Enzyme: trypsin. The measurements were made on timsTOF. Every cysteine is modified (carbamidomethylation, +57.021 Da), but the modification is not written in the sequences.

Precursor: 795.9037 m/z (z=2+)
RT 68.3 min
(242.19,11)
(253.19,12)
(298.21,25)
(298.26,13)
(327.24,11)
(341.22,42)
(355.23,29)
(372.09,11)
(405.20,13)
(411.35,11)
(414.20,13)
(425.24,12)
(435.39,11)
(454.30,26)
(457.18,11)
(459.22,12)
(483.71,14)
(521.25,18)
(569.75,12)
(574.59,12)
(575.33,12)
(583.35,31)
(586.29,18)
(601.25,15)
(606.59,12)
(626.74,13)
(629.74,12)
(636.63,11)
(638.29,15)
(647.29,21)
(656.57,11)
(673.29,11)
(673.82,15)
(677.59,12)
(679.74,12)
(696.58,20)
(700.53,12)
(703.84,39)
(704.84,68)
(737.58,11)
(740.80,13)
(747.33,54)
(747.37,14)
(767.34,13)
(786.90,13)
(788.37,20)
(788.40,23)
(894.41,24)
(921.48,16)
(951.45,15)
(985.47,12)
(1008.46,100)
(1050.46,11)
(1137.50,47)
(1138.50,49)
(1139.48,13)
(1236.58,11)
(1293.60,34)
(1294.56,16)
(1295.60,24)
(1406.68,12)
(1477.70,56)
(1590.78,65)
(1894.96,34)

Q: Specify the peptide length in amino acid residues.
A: It has 15 residues.

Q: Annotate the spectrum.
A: 298.21 = b3; 327.24 = a4; 341.22 = AIGV internal; 355.23 = b4; 405.20 = y3; 454.30 = b5; 583.35 = b6; 638.29 = y12-H2O²⁺; 647.29 = y12²⁺; 703.84 = y13²⁺; 786.90 = parent-H2O²⁺; 894.41 = y7; 951.45 = y8; 1008.46 = y9; 1137.50 = y10; 1138.50 = y10 isotope; 1236.58 = y11; 1293.60 = y12; 1406.68 = y13; 1477.70 = y14

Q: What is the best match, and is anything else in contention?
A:
* LAIGVEGGFDLNEEK (confidence 99%)

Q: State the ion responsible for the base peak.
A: The m/z 1008.46 peak is y9, meaning the last 9 residues (GGFDLNEEK), charge 1+.

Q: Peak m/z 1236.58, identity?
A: Ion y11 is the peak at m/z 1236.58: the last 11 residues (VEGGFDLNEEK), charge 1+.